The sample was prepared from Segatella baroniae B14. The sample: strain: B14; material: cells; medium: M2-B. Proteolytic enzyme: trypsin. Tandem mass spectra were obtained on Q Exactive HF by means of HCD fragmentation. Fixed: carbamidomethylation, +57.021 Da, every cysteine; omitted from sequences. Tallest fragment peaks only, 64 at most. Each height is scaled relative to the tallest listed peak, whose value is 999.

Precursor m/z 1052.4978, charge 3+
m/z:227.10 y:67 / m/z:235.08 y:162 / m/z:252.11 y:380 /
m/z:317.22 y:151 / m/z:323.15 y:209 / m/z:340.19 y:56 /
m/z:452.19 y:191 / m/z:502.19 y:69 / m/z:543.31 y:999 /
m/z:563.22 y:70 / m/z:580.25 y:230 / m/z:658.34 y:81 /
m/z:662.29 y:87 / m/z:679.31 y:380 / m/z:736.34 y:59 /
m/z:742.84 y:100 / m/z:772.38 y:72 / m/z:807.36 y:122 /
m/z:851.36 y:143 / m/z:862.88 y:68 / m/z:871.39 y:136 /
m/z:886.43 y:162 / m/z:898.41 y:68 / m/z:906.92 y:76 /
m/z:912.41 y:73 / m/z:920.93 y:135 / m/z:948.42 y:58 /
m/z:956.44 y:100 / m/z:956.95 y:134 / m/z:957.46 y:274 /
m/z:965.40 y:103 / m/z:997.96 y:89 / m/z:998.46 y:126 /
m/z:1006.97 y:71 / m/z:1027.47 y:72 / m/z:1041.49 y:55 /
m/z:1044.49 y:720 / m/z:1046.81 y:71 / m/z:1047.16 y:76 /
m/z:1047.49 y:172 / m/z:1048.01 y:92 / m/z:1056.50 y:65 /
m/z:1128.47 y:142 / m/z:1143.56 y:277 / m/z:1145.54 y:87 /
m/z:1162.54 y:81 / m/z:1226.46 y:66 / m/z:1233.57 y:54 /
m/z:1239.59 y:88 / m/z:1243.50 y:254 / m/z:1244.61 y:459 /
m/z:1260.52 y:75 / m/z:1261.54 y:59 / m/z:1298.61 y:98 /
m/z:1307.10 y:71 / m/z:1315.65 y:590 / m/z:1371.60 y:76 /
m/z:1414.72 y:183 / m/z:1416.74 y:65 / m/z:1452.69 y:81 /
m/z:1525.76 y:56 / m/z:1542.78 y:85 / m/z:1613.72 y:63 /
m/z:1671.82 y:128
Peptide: NHAEQVGDNYDKIEQVATVSANNDPEIGK
Probability correct: 0.99
Other possibilities: nothing close
Mods: none
Monoisotopic mass: 3154.4803 Da
Error: -2.8 ppm
Intensity explained: 89%
Source protein: Chaperonin GroEL (groL, D8DZI6)
Residues: 132-160
Observed mass: 3154.472 Da
Order taken from the database: N1-H2, P25-E26, I27-K29
Ions assigned:
m/z:227.10 y:67 ann:internal-PE / m/z:235.08 y:162 ann:b2-17 / m/z:252.11 y:380 ann:b2 /
m/z:317.22 y:151 ann:y3 / m/z:323.15 y:209 ann:b3 / m/z:340.19 y:56 ann:internal-PEI /
m/z:452.19 y:191 ann:b4 / m/z:502.19 y:69 ann:none / m/z:543.31 y:999 ann:y5 /
m/z:563.22 y:70 ann:b5-17 / m/z:580.25 y:230 ann:b5 / m/z:658.34 y:81 ann:y6 /
m/z:662.29 y:87 ann:b6-17 / m/z:679.31 y:380 ann:b6 / m/z:736.34 y:59 ann:b7 /
m/z:742.84 y:100 ann:b13^2+ / m/z:772.38 y:72 ann:y7 / m/z:807.36 y:122 ann:b14^2+ /
m/z:851.36 y:143 ann:b8 / m/z:862.88 y:68 ann:b15-17^2+ / m/z:871.39 y:136 ann:b15^2+ /
m/z:886.43 y:162 ann:y8 / m/z:898.41 y:68 ann:none / m/z:906.92 y:76 ann:none /
m/z:912.41 y:73 ann:b16-17^2+ / m/z:920.93 y:135 ann:b16^2+ / m/z:948.42 y:58 ann:none /
m/z:956.44 y:100 ann:b17^2+ / m/z:956.95 y:134 ann:b17^2+ isotope / m/z:957.46 y:274 ann:y9 /
m/z:965.40 y:103 ann:b9 / m/z:997.96 y:89 ann:b18-18^2+ / m/z:998.46 y:126 ann:b18-17^2+ /
m/z:1006.97 y:71 ann:b18^2+ / m/z:1027.47 y:72 ann:y10-17 / m/z:1041.49 y:55 ann:none /
m/z:1044.49 y:720 ann:y10 / m/z:1046.81 y:71 ann:precursor-17^3+ / m/z:1047.16 y:76 ann:none /
m/z:1047.49 y:172 ann:b19-18^2+ / m/z:1048.01 y:92 ann:none / m/z:1056.50 y:65 ann:b19^2+ /
m/z:1128.47 y:142 ann:b10 / m/z:1143.56 y:277 ann:y11 / m/z:1145.54 y:87 ann:none /
m/z:1162.54 y:81 ann:none / m/z:1226.46 y:66 ann:b11-17 / m/z:1233.57 y:54 ann:none /
m/z:1239.59 y:88 ann:none / m/z:1243.50 y:254 ann:b11 / m/z:1244.61 y:459 ann:y12 /
m/z:1260.52 y:75 ann:none / m/z:1261.54 y:59 ann:none / m/z:1298.61 y:98 ann:none /
m/z:1307.10 y:71 ann:b24^2+ / m/z:1315.65 y:590 ann:y13 / m/z:1371.60 y:76 ann:b12 /
m/z:1414.72 y:183 ann:y14 / m/z:1416.74 y:65 ann:none / m/z:1452.69 y:81 ann:y27^2+ /
m/z:1525.76 y:56 ann:y15-17 / m/z:1542.78 y:85 ann:y15 / m/z:1613.72 y:63 ann:b14 /
m/z:1671.82 y:128 ann:y16